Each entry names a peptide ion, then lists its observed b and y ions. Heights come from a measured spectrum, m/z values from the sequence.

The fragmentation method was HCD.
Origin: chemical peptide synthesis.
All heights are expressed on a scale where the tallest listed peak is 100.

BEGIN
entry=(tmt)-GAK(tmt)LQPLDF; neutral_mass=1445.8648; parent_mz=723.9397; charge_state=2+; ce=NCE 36
166.0863,1 y1
281.1132,4 y2
287.1917,3 b1
394.1973,2 y3
414.7890,16 b4^2
478.8183,100 b5^2
491.2500,10 y4
527.3447,11 b6^2
583.8867,20 b7^2
641.4002,53 b8^2
828.5707,9 b4
956.6293,14 b5
END

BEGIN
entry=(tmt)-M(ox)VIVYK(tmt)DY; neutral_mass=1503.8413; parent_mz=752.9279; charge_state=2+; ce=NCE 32
377.2056,44 b1
476.2740,27 b2
589.3581,26 b3
604.8775,9 b6^2
654.3660,54 y3
662.3910,46 b7^2
688.4265,24 b4
817.4293,100 y4
851.4898,11 b5
916.4977,88 y5
1029.5818,71 y6
1128.6503,54 y7
END

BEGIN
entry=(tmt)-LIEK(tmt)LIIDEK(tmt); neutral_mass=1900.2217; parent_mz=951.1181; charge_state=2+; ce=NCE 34
343.2543,27 b1
376.2757,41 y1
456.3383,18 b2
505.3183,100 y2
528.3651,3 b5^2
584.9071,7 b6^2
585.3809,15 b3
620.3453,24 y3
641.4492,6 b7^2
658.9313,19 y7^2
698.9626,19 b8^2
723.4526,10 y8^2
733.4293,22 y4
763.4839,6 b9^2
779.9946,21 y9^2
846.5134,15 y5
942.6389,33 b4
959.5975,14 y6
1055.7229,18 b5
1168.8070,17 b6
1281.8910,12 b7
1316.8553,4 y7
1396.9180,36 b8
1445.8979,5 y8
1525.9606,5 b9
1558.9821,4 y9
END